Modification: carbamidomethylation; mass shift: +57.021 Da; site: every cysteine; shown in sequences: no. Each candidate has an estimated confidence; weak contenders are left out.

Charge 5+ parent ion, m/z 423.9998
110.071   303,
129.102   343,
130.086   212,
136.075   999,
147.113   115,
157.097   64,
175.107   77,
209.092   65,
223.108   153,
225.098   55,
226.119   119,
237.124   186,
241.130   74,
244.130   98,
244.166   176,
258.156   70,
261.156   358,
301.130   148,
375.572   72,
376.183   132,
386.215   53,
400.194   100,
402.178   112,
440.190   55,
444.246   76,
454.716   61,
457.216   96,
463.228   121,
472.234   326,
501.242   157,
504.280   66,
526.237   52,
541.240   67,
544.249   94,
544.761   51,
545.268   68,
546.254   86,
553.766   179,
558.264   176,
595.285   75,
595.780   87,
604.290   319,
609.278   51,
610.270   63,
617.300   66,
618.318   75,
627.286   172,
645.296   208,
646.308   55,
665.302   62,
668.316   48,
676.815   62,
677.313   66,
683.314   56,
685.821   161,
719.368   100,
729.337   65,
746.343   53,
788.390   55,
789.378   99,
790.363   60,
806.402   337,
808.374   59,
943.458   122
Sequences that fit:
1) TTRQDGSYTYHSTNKDNK | confident
Error: +0.4 ppm; Explained intensity: 71%; Bonds covered: 12 of 17; Organism: Saccharomyces cerevisiae; Precursor neutral mass: 2114.963 Da
Peak labels: 136.075 is immonium Y | 261.156 is y2 | 129.102 is y1-18 | 806.402 is y7 | 472.234 is y8^2 | 604.290 is y10^2 | 110.071 is immonium H | 130.086 is y1-17 | 553.766 is y9^2 | 685.821 is y11^2 | 501.242 is internal TRQD | 301.130 is internal YH | 376.183 is y3 | 943.458 is y8 | 463.228 is y8-18^2 | 147.113 is y1 | 402.178 is internal TYH | 400.194 is internal RQD | 719.368 is y6 | 789.378 is y7-17 | 244.130 is internal KD | 457.216 is internal RQDG | 595.780 is y10-17^2 | 175.107 is a2 | 618.318 is y5 | 595.285 is y10-18^2 | 258.156 is internal TR | 545.268 is y9-18^2+i | 677.313 is y11-17^2 | 504.280 is y4 | 729.337 is y12^2 | 676.815 is y11-18^2 | 788.390 is y7-18 | 440.190 is internal HSTN | 225.098 is internal HS | 746.343 is b7 | 386.215 is internal TRQ | 544.761 is y9-18^2

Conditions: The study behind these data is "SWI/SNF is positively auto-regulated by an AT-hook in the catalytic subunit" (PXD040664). The sample was sourced from Saccharomyces cerevisiae. Protein cleavage by trypsin. MS/MS on LTQ Orbitrap Elite, fragmentation by HCD.